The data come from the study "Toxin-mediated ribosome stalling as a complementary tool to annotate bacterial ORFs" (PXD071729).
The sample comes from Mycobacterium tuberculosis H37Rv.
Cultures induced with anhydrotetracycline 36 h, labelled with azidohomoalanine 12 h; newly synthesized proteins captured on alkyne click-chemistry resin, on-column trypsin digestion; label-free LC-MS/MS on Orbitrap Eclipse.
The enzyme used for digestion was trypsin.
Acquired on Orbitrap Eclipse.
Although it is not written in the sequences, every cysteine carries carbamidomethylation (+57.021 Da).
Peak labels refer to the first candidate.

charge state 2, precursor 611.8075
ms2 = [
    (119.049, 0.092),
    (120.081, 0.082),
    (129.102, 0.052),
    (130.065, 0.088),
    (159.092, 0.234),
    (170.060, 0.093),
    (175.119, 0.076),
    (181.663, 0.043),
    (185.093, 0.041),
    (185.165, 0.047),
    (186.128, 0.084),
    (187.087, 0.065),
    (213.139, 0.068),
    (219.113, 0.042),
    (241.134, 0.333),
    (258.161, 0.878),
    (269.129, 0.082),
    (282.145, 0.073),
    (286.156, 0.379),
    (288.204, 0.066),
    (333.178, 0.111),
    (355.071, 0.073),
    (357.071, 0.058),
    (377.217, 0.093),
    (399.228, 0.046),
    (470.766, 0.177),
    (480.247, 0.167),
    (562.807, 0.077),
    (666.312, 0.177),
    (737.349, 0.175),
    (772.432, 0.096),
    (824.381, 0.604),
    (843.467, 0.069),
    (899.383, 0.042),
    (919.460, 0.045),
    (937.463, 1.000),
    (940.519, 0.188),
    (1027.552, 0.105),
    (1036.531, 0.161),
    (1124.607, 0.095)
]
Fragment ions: 333.178 = y3+, 480.247 = y4+, 666.312 = y6+, 737.349 = y7+, 824.381 = y8+, 937.463 = y9+, 1036.531 = y10+, 286.156 = b2+, 129.102 = y1-H2O+, 919.460 = y9-H2O+, 258.161 = a2+, 120.081 = imm F, 159.092 = imm W
Proposed peptide: WVISAGEFGEK, almost certain, 99%
Mass error: -2.1 ppm
Matched intensity: 63%
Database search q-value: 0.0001
Taxon: Mycobacterium tuberculosis
Neutral mass: 1221.600 Da
Order not shown by the fragments: G6-E7, G9-K11